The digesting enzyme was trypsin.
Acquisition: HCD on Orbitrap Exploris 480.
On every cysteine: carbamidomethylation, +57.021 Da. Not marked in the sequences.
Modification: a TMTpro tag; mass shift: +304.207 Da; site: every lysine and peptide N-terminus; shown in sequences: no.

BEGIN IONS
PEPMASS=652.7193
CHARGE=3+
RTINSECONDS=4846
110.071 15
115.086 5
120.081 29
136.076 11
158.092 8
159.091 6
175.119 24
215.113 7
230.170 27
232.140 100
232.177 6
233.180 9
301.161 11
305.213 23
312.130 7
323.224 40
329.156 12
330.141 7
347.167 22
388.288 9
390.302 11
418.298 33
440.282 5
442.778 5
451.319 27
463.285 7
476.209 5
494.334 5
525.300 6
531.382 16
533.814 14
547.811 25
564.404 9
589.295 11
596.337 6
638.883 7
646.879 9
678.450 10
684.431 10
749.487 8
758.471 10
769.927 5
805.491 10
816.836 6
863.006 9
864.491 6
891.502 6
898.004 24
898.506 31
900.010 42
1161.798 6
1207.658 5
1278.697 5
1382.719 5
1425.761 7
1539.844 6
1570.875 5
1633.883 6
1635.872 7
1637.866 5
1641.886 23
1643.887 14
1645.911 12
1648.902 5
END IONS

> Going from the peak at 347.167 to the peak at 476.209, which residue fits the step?
Difference 129.042, in line with glutamate (E) (residue mass 129.043).

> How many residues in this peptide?
A total of 12 residues.

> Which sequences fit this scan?
#1 LIFAGKQ[+0.9840]LEDGR | very high

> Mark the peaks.
120.081 imm F | 158.092 y1-NH3 | 175.119 y1 | 215.113 y2-NH3 | 232.140 y2 | 305.213 whole tag | 329.156 y3-H2O | 330.141 y3-NH3 | 347.167 y3 | 390.302 a1 | 418.298 b1 | 476.209 y4 | 531.382 b2 | 589.295 y5 | 678.450 b3 | 684.431 b7++ | 749.487 b4 | 769.927 y11++ | 805.491 b9++ | 863.006 b10++ | 1207.658 y8 | 1278.697 y9 | 1425.761 y10

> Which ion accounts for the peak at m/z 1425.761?
At m/z 1425.761: y10, corresponding to the last 10 residues (FAGKQLEDGR), charge 1+.

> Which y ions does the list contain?
y1, y2, y3, y4, y5, y8, y9, y10 and y11.